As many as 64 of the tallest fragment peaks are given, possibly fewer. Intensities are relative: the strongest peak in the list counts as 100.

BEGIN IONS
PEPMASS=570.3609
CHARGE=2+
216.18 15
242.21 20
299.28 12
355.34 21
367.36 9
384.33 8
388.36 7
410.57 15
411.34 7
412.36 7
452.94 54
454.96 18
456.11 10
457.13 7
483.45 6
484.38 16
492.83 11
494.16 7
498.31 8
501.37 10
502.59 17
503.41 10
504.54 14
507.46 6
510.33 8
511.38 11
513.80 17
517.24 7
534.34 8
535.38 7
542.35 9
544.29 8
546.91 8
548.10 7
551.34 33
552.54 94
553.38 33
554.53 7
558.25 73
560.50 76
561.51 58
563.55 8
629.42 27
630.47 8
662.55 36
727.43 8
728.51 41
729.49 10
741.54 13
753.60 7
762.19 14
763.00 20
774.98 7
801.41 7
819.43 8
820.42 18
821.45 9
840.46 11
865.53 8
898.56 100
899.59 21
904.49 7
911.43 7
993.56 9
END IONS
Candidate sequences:
- LQGLVQLLQK, 99%
Modified residues: none; Elemental formula: C52H94N14O14; Calculated mass: 1138.7074 Da; Mass error: -0.1 ppm; Intensity explained: 28%; Protein: Myosin-Id (CGI_10014541, K1QZN3); Protein positions: 793-802; Protein's organism: Magallana gigas; Measured neutral mass: 1138.707 Da; Order taken from the database: none
Interpreted peaks: y3 = 388.36; y4 = 501.37; y5 = 629.42; y6 = 728.51; y8 = 898.56; y9^2+ = 513.80; b2 = 242.21; b3 = 299.28; b4 = 412.36; b5 = 511.38; b8 = 865.53; b9 = 993.56; y4-NH3 = 484.38; a4 = 384.33; y5 isotope = 630.47; y6 isotope = 729.49; y8 isotope = 899.59

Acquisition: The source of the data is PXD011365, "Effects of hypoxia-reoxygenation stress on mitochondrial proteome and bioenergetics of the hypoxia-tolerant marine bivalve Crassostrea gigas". Organism: Magallana gigas. Recorded for this sample: material: gill mitochondria; extract: phosphoprotein-enriched mitochondrial proteins. The peptides result from digestion with trypsin. Fragment m/z values are accurate only to about 0.5.